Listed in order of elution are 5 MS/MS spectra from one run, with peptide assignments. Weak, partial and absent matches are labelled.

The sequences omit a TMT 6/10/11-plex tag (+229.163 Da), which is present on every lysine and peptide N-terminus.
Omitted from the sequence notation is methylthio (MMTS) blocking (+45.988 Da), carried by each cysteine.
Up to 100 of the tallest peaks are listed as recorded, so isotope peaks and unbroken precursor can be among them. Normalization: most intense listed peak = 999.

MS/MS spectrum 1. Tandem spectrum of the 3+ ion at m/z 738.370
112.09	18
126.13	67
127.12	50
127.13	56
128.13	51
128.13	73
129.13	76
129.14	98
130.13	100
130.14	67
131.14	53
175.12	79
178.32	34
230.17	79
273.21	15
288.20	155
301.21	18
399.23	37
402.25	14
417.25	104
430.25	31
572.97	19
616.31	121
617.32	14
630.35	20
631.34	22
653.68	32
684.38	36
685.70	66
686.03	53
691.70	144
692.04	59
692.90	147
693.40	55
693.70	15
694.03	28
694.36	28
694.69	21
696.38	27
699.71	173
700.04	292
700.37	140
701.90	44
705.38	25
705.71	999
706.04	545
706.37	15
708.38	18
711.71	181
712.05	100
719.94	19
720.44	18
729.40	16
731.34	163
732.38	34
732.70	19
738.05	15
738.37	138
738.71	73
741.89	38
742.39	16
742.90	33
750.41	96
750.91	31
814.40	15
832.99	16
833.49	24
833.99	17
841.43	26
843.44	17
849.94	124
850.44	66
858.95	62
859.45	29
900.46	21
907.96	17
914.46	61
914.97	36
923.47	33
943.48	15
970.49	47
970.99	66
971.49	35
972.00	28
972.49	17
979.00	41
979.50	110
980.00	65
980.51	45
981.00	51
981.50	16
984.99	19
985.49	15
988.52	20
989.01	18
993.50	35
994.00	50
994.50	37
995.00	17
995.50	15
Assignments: 112.09 immonium R-NH3, 126.13 reporter ion, 127.12 reporter ion, 127.13 reporter ion, 128.13 reporter ion, 128.13 reporter ion, 129.13 reporter ion, 129.14 reporter ion, 130.13 reporter ion, 130.14 reporter ion, 131.14 reporter ion, 175.12 y1, 230.17 whole tag, 273.21 a1, 288.20 y2, 301.21 b1, 399.23 y3-H2O, 402.25 a2, 417.25 y3, 430.25 b2, 616.31 b4, 617.32 b4 isotope, 631.34 y5, 692.90 y10-H3PO4²⁺, 693.40 y10-H3PO4²⁺ isotope, 705.71 precursor-H3PO4³⁺, 706.04 precursor-H3PO4³⁺ isotope, 706.37 precursor-H3PO4³⁺ 2nd isotope, 708.38 b9²⁺, 731.34 b5, 732.70 precursor-NH3³⁺, 738.37 precursor³⁺, 738.71 precursor³⁺ isotope, 741.89 y10²⁺, 742.39 y10²⁺ isotope, 750.41 y11-H3PO4²⁺, 750.91 y11-H3PO4²⁺ isotope, 814.40 y7-H3PO4, 843.44 y13-H3PO4²⁺, 849.94 b12-H3PO4²⁺, 850.44 b12-H3PO4²⁺ isotope, 907.96 y14-H3PO4²⁺, 914.46 b13-H3PO4²⁺, 914.97 b13-H3PO4²⁺ isotope
Rank 1: AEADDGKRNS[+79.9663]VDELR
Estimated confidence: 0.99

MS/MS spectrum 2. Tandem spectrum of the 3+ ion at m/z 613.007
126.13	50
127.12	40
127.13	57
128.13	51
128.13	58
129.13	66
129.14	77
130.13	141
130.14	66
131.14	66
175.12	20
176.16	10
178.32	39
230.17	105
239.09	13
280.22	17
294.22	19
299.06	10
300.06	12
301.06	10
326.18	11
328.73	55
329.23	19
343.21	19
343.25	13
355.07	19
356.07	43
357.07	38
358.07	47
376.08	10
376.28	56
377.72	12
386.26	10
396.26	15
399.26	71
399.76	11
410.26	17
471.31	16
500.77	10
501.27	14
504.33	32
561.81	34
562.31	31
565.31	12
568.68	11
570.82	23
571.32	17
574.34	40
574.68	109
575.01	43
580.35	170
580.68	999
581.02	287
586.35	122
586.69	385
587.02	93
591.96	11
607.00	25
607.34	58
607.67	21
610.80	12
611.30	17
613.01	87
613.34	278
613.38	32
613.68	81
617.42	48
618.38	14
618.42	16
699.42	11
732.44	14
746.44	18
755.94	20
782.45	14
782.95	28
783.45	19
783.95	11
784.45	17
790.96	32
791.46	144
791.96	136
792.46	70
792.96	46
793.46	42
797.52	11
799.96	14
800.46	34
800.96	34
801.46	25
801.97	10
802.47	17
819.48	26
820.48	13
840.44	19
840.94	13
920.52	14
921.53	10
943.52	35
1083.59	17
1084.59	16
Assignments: 126.13 reporter ion, 127.12 reporter ion, 127.13 reporter ion, 128.13 reporter ion, 128.13 reporter ion, 129.13 reporter ion, 129.14 reporter ion, 130.13 reporter ion, 130.14 reporter ion, 131.14 reporter ion, 230.17 whole tag, 294.22 b1²⁺, 328.73 b2-H3PO4²⁺, 329.23 b2-H3PO4²⁺ isotope, 376.28 y1, 377.72 b2²⁺, 410.26 b3-H3PO4²⁺, 500.77 b4-H2O²⁺, 504.33 y2, 561.81 b6-H3PO4²⁺, 562.31 b6-H3PO4²⁺ isotope, 580.35 precursor-H3PO4³⁺, 607.00 precursor-H2O³⁺, 607.34 precursor-NH3³⁺, 607.67 precursor-NH3³⁺ isotope, 610.80 b6²⁺, 611.30 b6²⁺ isotope, 613.01 precursor³⁺, 617.42 y3, 618.42 y3 isotope, 732.44 y4, 819.48 y5, 820.48 y5 isotope, 920.52 y6, 921.53 y6 isotope, 1083.59 y7, 1084.59 y7 isotope
Rank 1: KS[+79.9663]YTSDLQK
Estimated confidence: 0.99

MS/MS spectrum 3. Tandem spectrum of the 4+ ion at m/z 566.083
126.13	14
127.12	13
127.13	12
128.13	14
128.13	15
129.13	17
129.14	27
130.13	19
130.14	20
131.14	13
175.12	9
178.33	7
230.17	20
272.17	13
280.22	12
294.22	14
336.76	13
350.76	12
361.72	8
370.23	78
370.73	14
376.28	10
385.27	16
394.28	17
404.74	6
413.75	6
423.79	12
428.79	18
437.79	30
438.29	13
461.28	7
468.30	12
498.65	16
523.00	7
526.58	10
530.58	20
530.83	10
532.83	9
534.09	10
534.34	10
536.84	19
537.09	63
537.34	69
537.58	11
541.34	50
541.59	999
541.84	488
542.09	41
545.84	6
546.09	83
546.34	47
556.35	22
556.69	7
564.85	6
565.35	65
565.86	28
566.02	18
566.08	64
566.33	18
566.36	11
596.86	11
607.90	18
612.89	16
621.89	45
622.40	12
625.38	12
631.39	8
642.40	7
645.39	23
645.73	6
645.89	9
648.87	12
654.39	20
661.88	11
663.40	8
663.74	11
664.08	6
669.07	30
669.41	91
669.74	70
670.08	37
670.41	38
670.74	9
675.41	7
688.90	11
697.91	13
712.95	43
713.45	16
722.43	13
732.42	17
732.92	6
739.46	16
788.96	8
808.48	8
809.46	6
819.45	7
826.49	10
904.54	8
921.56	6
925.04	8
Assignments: 126.13 reporter ion, 127.12 reporter ion, 127.13 reporter ion, 128.13 reporter ion, 128.13 reporter ion, 129.13 reporter ion, 129.14 reporter ion, 130.13 reporter ion, 130.14 reporter ion, 131.14 reporter ion, 175.12 y1, 230.17 whole tag, 272.17 y2, 294.22 b1²⁺, 350.76 b2²⁺, 361.72 y6-NH3²⁺, 370.23 y6²⁺, 370.73 y6²⁺ isotope, 385.27 b3-H2O²⁺, 394.28 b3²⁺, 404.74 y7-H2O²⁺, 413.75 y7²⁺, 428.79 b4-H3PO4²⁺, 461.28 y8-H2O²⁺, 541.59 precursor-H3PO4⁴⁺, 541.84 precursor-H3PO4⁴⁺ isotope, 542.09 precursor-H3PO4⁴⁺ 2nd isotope, 546.34 y10-H2O²⁺, 556.35 b7-H3PO4²⁺, 566.08 precursor⁴⁺, 566.33 precursor⁴⁺ isotope, 596.86 y11-H2O²⁺, 612.89 b8-H3PO4²⁺, 625.38 y5-NH3, 642.40 y5, 645.39 y12-H2O²⁺, 645.89 y12-H2O²⁺ isotope, 654.39 y12²⁺, 661.88 b8²⁺, 688.90 y13-H3PO4²⁺, 712.95 b10-H3PO4²⁺, 713.45 b10-H3PO4²⁺ isotope, 722.43 y6-NH3, 732.42 y14-H3PO4²⁺, 732.92 y14-H3PO4²⁺ isotope, 739.46 y6, 788.96 y15-H3PO4²⁺, 808.48 y7-H2O, 809.46 y7-NH3, 826.49 y7, 921.56 y8-H2O
Rank 1: KLSS[+79.9663]PTGLLSPTLRPR
Estimated confidence: 0.45
Alternative assignments: KLSSPTGLLS[+79.9663]PTLRPR (confidence 0.25); KLSSPT[+79.9663]GLLSPTLRPR (confidence 0.15); KLS[+79.9663]SPTGLLSPTLRPR (confidence 0.10)
The site of the modification is ambiguous.

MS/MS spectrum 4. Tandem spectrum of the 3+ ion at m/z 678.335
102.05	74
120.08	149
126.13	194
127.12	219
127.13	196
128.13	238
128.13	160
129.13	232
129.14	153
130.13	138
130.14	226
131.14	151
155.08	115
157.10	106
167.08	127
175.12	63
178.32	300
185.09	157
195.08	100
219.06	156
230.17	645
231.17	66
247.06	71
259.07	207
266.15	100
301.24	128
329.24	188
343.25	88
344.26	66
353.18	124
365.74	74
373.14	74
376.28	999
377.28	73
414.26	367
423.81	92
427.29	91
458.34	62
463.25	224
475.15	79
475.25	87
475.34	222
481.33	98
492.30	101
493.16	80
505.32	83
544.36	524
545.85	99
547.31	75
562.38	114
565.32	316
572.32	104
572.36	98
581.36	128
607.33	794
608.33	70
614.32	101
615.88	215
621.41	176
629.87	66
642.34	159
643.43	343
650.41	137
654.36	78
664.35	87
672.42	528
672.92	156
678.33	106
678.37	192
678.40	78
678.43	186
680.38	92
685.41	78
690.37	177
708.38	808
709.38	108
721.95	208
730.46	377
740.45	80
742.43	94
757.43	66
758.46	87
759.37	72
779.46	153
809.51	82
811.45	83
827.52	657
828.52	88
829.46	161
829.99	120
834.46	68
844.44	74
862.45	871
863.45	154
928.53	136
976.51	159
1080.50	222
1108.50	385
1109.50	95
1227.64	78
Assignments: 126.13 reporter ion, 127.12 reporter ion, 127.13 reporter ion, 128.13 reporter ion, 128.13 reporter ion, 129.13 reporter ion, 129.14 reporter ion, 130.13 reporter ion, 130.14 reporter ion, 131.14 reporter ion, 155.08 int PG, 157.10 int PS-CO, 167.08 int PS-H2O, 185.09 int PS, 219.06 int PC-CO, 230.17 whole tag, 231.17 whole tag isotope, 247.06 int PC, 301.24 a1, 329.24 b1, 353.18 int TPGP, 365.74 y5-H3PO4²⁺, 376.28 y1, 377.28 y1 isotope, 414.26 y6-H3PO4²⁺, 463.25 y6²⁺, 475.34 y2, 492.30 b2, 544.36 y3-H3PO4, 607.33 b3, 608.33 b3 isotope, 614.32 y10-H3PO4²⁺, 642.34 y3, 643.43 y4-H3PO4, 678.33 precursor³⁺, 680.38 a4, 690.37 b4-H2O, 708.38 b4, 709.38 b4 isotope, 730.46 y5-H3PO4, 827.52 y6-H3PO4, 828.52 y6-H3PO4 isotope, 834.46 a6, 844.44 b6-H2O, 862.45 b6, 863.45 b6 isotope, 976.51 y7-H3PO4, 1080.50 a8, 1108.50 b8, 1109.50 b8 isotope, 1227.64 y10-H3PO4
Rank 1: VYDTPGPCPSVS[+79.9663]VK
Estimated confidence: 0.99

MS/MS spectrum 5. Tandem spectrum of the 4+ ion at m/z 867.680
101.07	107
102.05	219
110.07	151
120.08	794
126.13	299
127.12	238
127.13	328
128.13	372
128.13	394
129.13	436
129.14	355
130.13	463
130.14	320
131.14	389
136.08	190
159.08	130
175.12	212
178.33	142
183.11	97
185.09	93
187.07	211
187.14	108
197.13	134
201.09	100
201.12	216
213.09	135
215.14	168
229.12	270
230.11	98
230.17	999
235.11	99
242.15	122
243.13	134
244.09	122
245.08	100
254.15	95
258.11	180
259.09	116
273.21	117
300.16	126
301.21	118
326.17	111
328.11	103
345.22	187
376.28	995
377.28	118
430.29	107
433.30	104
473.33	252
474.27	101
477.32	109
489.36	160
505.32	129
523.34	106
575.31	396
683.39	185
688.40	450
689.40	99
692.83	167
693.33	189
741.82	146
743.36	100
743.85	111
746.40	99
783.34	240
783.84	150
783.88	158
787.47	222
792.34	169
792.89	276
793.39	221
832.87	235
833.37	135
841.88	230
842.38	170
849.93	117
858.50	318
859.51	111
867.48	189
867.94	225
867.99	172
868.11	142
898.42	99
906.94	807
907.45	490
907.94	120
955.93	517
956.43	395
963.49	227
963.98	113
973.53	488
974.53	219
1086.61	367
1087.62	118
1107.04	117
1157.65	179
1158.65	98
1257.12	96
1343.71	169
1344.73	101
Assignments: 102.05 immonium E, 126.13 reporter ion, 127.12 reporter ion, 127.13 reporter ion, 128.13 reporter ion, 128.13 reporter ion, 129.13 reporter ion, 129.14 reporter ion, 130.13 reporter ion, 130.14 reporter ion, 131.14 reporter ion, 159.08 int TG, 175.12 y1, 183.11 int TV-H2O, 187.07 int GE, 187.14 int LT-CO, 197.13 int LT-H2O, 201.09 int EA, 201.12 int TV, 215.14 int LT, 229.12 int LD, 230.17 whole tag, 243.13 int EL, 245.08 int DE, 258.11 int GEA, 273.21 a1, 300.16 int ALD, 301.21 b1, 345.22 y3, 474.27 y4, 575.31 y5, 683.39 b5-H3PO4, 688.40 y6, 689.40 y6 isotope, 692.83 b11-H3PO4²⁺, 693.33 b11-H3PO4²⁺ isotope, 741.82 b11²⁺, 743.36 b12-H3PO4²⁺, 743.85 b12-H3PO4²⁺ isotope, 783.34 b12-H2O²⁺, 783.84 b12-H2O²⁺ isotope, 787.47 y7, 792.34 b12²⁺, 792.89 b13-H3PO4²⁺, 793.39 b13-H3PO4²⁺ isotope, 832.87 b13-H2O²⁺, 833.37 b13-H2O²⁺ isotope, 841.88 b13²⁺, 842.38 b13²⁺ isotope, 858.50 y8, 859.51 y8 isotope, 898.42 b14²⁺, 906.94 b15-H3PO4²⁺, 907.45 b15-H3PO4²⁺ isotope, 907.94 b15-H3PO4²⁺ 2nd isotope, 955.93 b15²⁺, 956.43 b15²⁺ isotope, 963.49 b16-H3PO4²⁺, 963.98 b16-H3PO4²⁺ isotope, 973.53 y9, 974.53 y9 isotope, 1086.61 y10, 1087.62 y10 isotope, 1107.04 b19-H3PO4²⁺, 1157.65 y11, 1158.65 y11 isotope, 1343.71 y13
Rank 1: AVVS[+79.9663]DERGEDDTVLDLTGEALDAVLTELGR
Estimated confidence: 0.99

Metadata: In terms of species, the sample is from Mus musculus. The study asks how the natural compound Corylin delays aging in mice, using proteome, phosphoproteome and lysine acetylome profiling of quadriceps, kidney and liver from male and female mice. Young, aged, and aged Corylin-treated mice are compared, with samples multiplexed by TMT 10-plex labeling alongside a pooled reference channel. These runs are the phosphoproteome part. Experimental condition: strain: C57BL/6J; material: quadriceps muscle; extract: TiO2 phosphopeptide enrichment (acetyl-lysine flow-through); sex: female; mixed groups: young, aged, aged + Corylin, pooled reference. Enzyme used for proteolysis: trypsin. The peptides were measured on Orbitrap Fusion Lumos.